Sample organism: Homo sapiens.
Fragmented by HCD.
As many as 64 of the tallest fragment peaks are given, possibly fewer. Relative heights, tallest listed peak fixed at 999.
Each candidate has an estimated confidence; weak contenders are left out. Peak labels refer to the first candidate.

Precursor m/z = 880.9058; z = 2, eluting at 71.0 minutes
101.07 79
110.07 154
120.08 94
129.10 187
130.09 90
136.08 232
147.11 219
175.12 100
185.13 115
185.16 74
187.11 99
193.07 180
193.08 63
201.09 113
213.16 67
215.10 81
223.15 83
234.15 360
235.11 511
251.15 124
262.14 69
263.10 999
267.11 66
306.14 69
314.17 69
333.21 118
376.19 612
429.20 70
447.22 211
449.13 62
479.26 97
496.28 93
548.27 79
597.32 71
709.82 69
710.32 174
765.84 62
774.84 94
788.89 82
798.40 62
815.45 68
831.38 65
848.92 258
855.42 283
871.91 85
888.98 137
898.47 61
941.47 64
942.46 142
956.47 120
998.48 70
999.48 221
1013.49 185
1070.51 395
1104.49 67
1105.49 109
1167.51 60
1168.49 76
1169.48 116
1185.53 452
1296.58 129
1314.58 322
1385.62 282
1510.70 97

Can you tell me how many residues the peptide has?
18 residues in total.

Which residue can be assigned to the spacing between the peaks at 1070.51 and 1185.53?
A residue mass of 115.03, that of aspartate (D), matches the observed gap of 115.02.

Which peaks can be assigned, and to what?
[(120.08, "imm(F)"), (129.10, "y1-H2O"), (130.09, "y1-NH3"), (136.08, "imm(Y)"), (147.11, "y1"), (185.13, "int(LA)"), (187.11, "int(VS)"), (201.09, "int(AE)"), (234.15, "y2"), (235.11, "a2"), (263.10, "b2"), (314.17, "int(LAE)"), (333.21, "y3"), (376.19, "b3"), (429.20, "int(LAED)"), (447.22, "b4"), (496.28, "y4"), (597.32, "y5"), (798.40, "y8"), (855.42, "y9"), (956.47, "y10"), (1013.49, "y11"), (1070.51, "y12"), (1185.53, "y13"), (1296.58, "y14-H2O"), (1314.58, "y14"), (1385.62, "y15")]

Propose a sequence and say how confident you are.
DFLAEDGGTGGGSTYVSK
Match probability: 99%
Competing matches: none

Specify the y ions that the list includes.
y1, y2, y3, y4, y5, y8, y9, y10, y11, y12, y13, y14 and y15.